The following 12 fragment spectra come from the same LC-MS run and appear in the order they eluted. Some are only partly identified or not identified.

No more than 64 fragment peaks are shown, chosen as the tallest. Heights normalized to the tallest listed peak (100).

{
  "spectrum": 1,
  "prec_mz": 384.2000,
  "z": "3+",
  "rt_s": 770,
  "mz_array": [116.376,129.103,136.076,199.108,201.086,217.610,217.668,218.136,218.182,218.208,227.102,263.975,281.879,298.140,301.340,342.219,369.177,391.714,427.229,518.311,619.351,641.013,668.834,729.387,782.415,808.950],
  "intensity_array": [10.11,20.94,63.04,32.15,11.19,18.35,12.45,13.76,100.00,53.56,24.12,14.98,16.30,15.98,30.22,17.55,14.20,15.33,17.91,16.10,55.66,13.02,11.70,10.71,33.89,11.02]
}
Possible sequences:
  PEAAYTTRGGK [0.99]
Assignments:
619.351 y6
782.415 y7
391.714 y7++
427.229 y8++
227.102 b2
298.140 b3
369.177 b4
129.103 y1-H2O
199.108 a2
201.086 int(EA)
136.076 Y immonium

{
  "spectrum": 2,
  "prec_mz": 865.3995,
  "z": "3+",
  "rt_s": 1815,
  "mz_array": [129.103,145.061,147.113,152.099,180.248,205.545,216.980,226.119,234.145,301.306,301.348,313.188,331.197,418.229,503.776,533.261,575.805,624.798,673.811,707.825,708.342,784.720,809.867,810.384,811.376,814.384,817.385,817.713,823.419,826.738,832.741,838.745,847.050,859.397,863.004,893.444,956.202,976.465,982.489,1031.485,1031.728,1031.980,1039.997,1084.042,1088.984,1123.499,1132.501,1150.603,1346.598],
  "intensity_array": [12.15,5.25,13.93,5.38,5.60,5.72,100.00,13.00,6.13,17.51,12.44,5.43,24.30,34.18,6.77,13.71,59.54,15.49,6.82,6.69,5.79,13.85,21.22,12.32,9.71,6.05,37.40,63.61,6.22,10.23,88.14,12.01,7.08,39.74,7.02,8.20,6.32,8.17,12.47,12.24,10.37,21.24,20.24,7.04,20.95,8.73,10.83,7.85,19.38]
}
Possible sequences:
  GSPQAQTVRRS[Phospho]PSADQSLDDSPSK [0.65]
  GS[Phospho]PQAQTVRRSPSADQSLDDSPSK [0.15]
  GSPQAQT[Phospho]VRRSPSADQSLDDSPSK [0.05]
The doubt is over which residue is modified.
Assignments for the first candidate:
147.113 y1
234.145 y2
331.197 y3
418.229 y4
533.261 y5
976.465 y9
1346.598 y13
673.811 y13++
817.385 y22+++
145.061 b2
624.798 b11++
809.867 b15++
1031.485 b19++
1088.984 b20++
1132.501 b21++
129.103 y1-H2O
313.188 y3-H2O
1150.603 b11-H3PO4
575.805 b11-H3PO4++
707.825 b13-H2O++
982.489 b19-H3PO4++
1039.997 b20-H3PO4++
1123.499 b21-H2O++
832.741 prec-H3PO4+++
859.397 prec-H2O+++
226.119 int(PQ)
817.713 y22+++ isotope
1031.980 b19++ isotope

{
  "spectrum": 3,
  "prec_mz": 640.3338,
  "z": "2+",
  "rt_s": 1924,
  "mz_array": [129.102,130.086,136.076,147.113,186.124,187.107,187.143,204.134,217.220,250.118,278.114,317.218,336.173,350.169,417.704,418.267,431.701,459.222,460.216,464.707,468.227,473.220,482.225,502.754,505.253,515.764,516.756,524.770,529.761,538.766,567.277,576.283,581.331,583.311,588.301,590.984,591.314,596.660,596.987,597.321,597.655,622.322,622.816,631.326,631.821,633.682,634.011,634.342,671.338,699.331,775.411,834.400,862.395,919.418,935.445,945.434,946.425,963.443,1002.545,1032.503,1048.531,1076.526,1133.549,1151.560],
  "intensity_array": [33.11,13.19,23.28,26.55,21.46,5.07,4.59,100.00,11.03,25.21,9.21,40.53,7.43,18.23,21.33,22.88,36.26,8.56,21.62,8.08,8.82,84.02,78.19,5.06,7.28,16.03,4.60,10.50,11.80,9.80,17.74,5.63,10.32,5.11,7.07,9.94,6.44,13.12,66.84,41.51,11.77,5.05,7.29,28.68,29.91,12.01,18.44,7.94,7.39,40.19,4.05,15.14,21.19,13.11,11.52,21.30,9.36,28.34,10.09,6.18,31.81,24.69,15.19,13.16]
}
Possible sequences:
  NYARGHYTIGK [0.99]
Assignments:
147.113 y1
204.134 y2
317.218 y3
418.267 y4
581.331 y5
775.411 y7
1002.545 y9
583.311 y10++
278.114 b2
505.253 b4
699.331 b6
350.169 b6++
862.395 b7
431.701 b7++
963.443 b8
482.225 b8++
1076.526 b9
538.766 b9++
1133.549 b10
567.277 b10++
129.102 y1-H2O
130.086 y1-NH3
186.124 y2-H2O
187.107 y2-NH3
945.434 b8-H2O
946.425 b8-NH3
473.220 b8-H2O++
529.761 b9-H2O++
250.118 a2
671.338 a6
834.400 a7
935.445 a8
1048.531 a9
631.326 prec-H2O++
631.821 prec-NH3++
136.076 Y immonium

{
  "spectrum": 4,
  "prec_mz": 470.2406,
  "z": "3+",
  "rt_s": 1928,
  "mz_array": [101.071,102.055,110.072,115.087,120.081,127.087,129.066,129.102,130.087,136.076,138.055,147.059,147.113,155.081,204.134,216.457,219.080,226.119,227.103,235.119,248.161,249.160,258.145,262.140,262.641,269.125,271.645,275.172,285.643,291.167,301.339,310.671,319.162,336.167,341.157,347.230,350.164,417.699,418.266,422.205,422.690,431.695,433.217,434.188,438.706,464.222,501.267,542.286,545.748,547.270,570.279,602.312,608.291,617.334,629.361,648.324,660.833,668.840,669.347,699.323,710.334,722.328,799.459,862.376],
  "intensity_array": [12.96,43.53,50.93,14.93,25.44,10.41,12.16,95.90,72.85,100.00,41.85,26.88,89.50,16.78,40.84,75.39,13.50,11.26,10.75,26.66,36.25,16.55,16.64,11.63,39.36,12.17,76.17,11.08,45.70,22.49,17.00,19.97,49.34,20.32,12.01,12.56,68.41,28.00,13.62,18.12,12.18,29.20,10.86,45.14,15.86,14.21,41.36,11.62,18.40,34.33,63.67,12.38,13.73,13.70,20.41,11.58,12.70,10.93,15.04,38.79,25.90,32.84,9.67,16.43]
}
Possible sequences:
  ACGRFINNNAVTK picked at isotope +1 [0.80]
  ACGRFINNN[Deamidated]AVTK [0.05]
The extra dalton could be deamidation or an isotope peak.
Assignments for the first candidate:
147.113 y1
248.161 y2
347.230 y3
418.266 y4
617.334 y11++
668.840 y12++
648.324 b6
438.706 b8++
129.102 y1-H2O
130.087 y1-NH3
258.145 y5-NH3++
147.059 a2
120.081 F immonium
669.347 y12++ isotope

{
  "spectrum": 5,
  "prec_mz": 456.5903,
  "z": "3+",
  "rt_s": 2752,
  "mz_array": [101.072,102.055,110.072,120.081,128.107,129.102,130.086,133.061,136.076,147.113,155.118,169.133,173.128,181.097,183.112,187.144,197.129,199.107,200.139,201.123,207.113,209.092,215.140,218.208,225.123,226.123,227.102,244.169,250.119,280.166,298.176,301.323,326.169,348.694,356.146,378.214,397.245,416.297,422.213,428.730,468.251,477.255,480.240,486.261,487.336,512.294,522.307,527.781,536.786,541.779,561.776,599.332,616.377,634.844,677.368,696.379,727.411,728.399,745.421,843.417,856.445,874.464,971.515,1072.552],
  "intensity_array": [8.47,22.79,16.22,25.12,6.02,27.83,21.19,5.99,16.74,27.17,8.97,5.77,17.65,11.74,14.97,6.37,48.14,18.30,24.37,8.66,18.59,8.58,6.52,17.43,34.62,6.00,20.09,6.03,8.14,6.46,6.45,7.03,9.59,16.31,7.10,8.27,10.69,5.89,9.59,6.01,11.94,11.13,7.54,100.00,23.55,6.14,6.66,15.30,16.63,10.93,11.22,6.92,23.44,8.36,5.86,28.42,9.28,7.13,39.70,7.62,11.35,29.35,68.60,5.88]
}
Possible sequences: no peptide assigned

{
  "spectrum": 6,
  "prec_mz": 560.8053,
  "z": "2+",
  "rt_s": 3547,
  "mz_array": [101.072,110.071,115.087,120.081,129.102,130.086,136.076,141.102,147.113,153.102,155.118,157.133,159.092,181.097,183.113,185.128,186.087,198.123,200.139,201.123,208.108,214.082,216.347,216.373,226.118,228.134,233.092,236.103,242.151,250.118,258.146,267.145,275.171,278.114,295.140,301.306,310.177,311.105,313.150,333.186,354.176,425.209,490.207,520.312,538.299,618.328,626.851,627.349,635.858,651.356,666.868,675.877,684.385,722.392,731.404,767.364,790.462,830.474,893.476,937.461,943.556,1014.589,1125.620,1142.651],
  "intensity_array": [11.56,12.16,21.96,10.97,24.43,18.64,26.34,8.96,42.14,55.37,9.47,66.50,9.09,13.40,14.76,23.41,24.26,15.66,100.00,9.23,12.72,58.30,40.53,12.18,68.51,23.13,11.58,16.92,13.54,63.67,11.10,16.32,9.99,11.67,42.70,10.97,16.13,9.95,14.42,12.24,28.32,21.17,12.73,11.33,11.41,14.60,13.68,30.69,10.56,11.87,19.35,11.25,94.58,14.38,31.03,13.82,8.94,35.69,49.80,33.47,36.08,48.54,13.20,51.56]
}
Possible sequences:
  NICSLTTIQK [0.65]
Assignments:
147.113 y1
275.171 y2
790.462 y7
893.476 y8
228.134 b2
129.102 y1-H2O
130.086 y1-NH3
258.146 y2-NH3
200.139 a2
101.072 Q immonium

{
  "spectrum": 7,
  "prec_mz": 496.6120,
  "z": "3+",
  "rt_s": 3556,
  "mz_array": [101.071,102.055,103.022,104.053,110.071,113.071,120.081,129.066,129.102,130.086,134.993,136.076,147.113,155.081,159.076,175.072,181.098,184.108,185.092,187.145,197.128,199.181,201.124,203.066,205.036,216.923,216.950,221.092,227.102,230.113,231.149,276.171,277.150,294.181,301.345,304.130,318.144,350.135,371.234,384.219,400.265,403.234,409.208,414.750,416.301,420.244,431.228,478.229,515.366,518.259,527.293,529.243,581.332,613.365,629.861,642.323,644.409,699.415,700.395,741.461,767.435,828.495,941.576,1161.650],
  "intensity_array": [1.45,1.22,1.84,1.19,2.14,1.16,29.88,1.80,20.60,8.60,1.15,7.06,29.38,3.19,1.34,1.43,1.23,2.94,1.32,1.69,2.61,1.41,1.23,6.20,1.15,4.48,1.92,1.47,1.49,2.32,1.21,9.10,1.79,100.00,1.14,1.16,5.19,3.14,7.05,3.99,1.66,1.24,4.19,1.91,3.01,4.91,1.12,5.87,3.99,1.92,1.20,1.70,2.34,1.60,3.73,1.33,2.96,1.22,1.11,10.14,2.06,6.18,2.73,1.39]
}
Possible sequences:
  AGTPGYLSPEVLRK [0.99]
Assignments:
147.113 y1
416.301 y3
515.366 y4
644.409 y5
741.461 y6
371.234 y6++
828.495 y7
414.750 y7++
941.576 y8
581.332 y10++
629.861 y11++
420.244 y11+++
129.066 b2
230.113 b3
129.102 y1-H2O
130.086 y1-NH3
529.243 b6-H2O
642.323 b7-H2O
101.071 a2
318.144 int(PGY)
431.228 int(PGYL)
518.259 int(PGYLS)
102.055 E immonium
136.076 Y immonium

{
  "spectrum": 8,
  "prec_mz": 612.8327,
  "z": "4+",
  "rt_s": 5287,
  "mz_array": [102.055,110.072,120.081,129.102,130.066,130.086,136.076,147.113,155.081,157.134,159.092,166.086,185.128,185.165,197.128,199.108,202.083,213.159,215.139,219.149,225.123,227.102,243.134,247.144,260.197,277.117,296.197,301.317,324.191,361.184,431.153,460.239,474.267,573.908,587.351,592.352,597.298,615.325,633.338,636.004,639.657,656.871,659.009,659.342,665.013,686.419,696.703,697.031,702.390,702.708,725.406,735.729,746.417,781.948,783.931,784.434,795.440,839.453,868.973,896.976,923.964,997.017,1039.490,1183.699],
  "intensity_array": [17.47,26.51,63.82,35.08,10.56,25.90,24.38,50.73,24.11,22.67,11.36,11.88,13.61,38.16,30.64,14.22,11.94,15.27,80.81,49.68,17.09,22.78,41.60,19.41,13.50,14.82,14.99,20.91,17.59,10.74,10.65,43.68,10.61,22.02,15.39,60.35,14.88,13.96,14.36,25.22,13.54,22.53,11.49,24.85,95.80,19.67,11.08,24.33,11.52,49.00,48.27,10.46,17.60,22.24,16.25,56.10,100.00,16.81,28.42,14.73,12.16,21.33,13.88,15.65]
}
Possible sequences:
  ELVLSNNDLHEPGVRILCQGLK picked at isotope +1 [0.98]
Assignments:
147.113 y1
260.197 y2
1183.699 y11
592.352 y11++
656.871 y12++
725.406 y13++
781.948 y14++
839.453 y15++
636.004 y17+++
997.017 y18++
665.013 y18+++
702.708 y19+++
735.729 y20+++
243.134 b2
129.102 y1-H2O
130.086 y1-NH3
225.123 b2-H2O
324.191 b3-H2O
102.055 a1
215.139 a2
155.081 int(PG)
185.165 int(LV-CO)
199.108 int(EP-CO)
202.083 int(SN)
213.159 int(LV)
227.102 int(EP)
431.153 int(SNND)
110.072 H immonium

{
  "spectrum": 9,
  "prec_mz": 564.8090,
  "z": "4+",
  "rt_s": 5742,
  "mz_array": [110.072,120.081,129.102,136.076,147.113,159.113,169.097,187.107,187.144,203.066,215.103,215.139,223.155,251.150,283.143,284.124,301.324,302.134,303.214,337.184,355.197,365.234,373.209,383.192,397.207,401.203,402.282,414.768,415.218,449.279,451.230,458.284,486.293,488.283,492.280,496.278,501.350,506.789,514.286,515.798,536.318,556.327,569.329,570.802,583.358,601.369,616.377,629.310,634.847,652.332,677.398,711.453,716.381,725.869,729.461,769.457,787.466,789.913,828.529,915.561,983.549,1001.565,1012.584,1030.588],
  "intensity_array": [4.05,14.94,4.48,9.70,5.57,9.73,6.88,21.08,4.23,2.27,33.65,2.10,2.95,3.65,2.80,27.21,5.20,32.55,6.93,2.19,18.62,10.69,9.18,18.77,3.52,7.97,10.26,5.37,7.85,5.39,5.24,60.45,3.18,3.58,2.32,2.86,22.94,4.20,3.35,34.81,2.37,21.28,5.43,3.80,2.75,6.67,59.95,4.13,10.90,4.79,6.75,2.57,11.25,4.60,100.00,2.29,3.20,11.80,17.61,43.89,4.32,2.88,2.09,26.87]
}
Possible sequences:
  HIAELIFYMEELRAHVRK picked at isotope +1 [0.90]
Assignments:
147.113 y1
303.214 y2
402.282 y3
569.329 y9++
634.847 y10++
716.381 y11++
789.913 y12++
251.150 b2
451.230 b4
677.398 b6
129.102 y1-H2O
223.155 a2
110.072 H immonium
120.081 F immonium
136.076 Y immonium

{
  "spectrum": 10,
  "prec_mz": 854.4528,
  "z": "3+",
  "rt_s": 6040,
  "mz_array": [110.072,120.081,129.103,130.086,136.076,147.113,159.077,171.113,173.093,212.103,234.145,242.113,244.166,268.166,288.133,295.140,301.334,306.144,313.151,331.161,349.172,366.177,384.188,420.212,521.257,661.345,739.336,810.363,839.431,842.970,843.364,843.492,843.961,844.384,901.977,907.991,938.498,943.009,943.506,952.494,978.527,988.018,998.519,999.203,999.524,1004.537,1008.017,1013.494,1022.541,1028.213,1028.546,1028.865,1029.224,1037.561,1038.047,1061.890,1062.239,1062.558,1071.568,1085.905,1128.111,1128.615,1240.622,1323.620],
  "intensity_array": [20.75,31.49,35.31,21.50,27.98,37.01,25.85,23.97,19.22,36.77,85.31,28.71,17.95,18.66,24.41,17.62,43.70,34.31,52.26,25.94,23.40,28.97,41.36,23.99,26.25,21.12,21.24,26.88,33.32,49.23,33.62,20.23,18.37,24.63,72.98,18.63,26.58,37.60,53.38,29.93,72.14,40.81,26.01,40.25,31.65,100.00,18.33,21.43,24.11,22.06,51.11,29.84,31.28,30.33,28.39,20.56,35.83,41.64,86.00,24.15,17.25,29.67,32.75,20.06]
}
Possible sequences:
  GFTLWAAEPGAARAMLLRQPFEK picked at isotope +1 [0.90]
Assignments:
147.113 y1
842.970 y15++
943.009 y17++
978.527 y18++
1071.568 y19++
1128.111 y20++
306.144 b3
129.103 y1-H2O
130.086 y1-NH3
1062.558 y19-H2O++
288.133 b3-H2O
120.081 F immonium
943.506 y17++ isotope
1128.615 y20++ isotope

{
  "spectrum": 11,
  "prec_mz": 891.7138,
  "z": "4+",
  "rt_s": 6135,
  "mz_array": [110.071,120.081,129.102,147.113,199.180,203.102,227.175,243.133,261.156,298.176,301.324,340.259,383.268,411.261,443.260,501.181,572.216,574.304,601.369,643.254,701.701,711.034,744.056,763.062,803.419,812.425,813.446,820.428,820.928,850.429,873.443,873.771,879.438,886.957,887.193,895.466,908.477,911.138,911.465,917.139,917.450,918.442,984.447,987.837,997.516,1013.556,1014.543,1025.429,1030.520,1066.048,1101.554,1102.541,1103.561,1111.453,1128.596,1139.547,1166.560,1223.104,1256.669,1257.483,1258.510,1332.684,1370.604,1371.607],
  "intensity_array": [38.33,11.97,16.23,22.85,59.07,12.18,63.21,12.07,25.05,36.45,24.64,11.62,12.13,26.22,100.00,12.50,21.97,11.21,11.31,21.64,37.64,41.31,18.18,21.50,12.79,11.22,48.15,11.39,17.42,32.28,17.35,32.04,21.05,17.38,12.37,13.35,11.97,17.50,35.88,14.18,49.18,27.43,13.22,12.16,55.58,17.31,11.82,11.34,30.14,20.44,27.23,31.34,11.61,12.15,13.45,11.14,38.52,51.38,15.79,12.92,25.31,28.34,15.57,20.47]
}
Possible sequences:
  AAADIARQVGEDCRTVPLAGHVGFDSLPDQLVNK picked at isotope +1 [0.60]
Assignments:
147.113 y1
261.156 y2
601.369 y5
813.446 y7
1013.556 y9
1128.596 y10
1332.684 y12
812.425 b24+++
917.450 b27+++
1101.554 b32+++
129.102 y1-H2O
886.957 prec-H2O++++
887.193 prec-NH3++++
298.176 int(TVP)
411.261 int(TVPL)
110.071 H immonium
120.081 F immonium

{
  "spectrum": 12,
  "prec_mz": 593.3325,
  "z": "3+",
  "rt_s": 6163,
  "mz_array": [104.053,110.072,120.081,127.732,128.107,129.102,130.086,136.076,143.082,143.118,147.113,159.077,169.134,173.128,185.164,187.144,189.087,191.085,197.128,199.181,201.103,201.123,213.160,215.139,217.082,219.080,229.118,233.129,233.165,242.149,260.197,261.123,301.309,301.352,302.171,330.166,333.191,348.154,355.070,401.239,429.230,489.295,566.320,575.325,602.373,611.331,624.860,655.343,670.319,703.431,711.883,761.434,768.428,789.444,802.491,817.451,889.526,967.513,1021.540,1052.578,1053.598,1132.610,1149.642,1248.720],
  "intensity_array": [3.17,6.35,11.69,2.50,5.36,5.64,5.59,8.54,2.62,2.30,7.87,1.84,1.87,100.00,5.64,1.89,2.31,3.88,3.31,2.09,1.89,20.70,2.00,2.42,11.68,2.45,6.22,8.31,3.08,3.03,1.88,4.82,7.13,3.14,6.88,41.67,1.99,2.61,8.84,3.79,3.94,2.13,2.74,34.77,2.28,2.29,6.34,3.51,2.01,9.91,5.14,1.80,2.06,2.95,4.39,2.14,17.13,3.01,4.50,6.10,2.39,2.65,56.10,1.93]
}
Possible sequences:
  SITDLVPYSVTLRWK [0.99]
Assignments:
147.113 y1
333.191 y2
489.295 y3
602.373 y4
703.431 y5
802.491 y6
889.526 y7
1052.578 y8
1149.642 y9
575.325 y9++
1248.720 y10
624.860 y10++
789.444 y13++
201.123 b2
302.171 b3
129.102 y1-H2O
130.086 y1-NH3
1132.610 y9-NH3
566.320 y9-H2O++
611.331 b6-H2O
173.128 a2
169.134 int(VP-CO)
185.164 int(LV-CO)
187.144 int(IT-CO)
189.087 int(TD-CO)
197.128 int(VP)
213.160 int(LV)
215.139 int(IT)
217.082 int(TD)
229.118 int(DL)
233.129 int(PY-CO)
261.123 int(PY)
330.166 int(ITD)
348.154 int(PYS)
401.239 int(SVTL)
136.076 Y immonium

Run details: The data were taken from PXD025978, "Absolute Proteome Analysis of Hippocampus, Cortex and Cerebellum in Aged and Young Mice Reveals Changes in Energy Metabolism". The sample was sourced from Mus musculus. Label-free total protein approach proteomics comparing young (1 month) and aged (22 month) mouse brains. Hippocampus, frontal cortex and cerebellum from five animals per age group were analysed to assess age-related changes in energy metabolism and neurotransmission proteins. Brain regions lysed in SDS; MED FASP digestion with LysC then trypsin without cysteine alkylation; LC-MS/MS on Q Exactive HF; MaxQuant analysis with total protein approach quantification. Conditions of this sample: strain: C57BL/10J; extract: SDS lysate, MED FASP LysC and trypsin digest. Peptides were generated by digestion with trypsin. Acquisition details: instrument Q Exactive HF, fragmentation HCD.